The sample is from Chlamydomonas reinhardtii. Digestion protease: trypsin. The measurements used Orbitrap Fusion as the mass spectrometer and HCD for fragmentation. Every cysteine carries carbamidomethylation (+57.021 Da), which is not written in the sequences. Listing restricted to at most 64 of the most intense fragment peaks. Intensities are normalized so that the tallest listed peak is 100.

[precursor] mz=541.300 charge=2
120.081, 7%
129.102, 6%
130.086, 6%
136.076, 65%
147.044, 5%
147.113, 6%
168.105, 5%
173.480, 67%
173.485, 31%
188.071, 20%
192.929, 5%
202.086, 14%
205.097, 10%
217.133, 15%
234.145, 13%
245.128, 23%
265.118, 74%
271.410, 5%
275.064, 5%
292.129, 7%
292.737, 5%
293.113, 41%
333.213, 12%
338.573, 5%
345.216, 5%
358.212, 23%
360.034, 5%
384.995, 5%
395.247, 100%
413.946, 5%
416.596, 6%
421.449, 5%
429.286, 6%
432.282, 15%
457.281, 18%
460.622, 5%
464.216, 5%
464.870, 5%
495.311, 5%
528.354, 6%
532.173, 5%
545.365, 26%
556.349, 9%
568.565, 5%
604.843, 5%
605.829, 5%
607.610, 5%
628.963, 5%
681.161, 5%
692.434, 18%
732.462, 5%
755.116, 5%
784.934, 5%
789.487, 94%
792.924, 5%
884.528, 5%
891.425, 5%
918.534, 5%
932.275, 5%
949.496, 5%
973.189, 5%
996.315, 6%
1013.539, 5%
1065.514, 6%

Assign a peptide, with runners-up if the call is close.
YEPFIVVSK
Chance of being right: 0.99
Alternative assignments: none

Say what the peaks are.
147.113	y1
234.145	y2
333.213	y3
432.282	y4
545.365	y5
692.434	y6
789.487	y7
395.247	y7++
918.534	y8
293.113	b2
129.102	y1-H2O
130.086	y1-NH3
265.118	a2
217.133	int. PF-CO
245.128	int. PF
358.212	int. PFI
457.281	int. PFIV
556.349	int. PFIVV
120.081	imm(F)
136.076	imm(Y)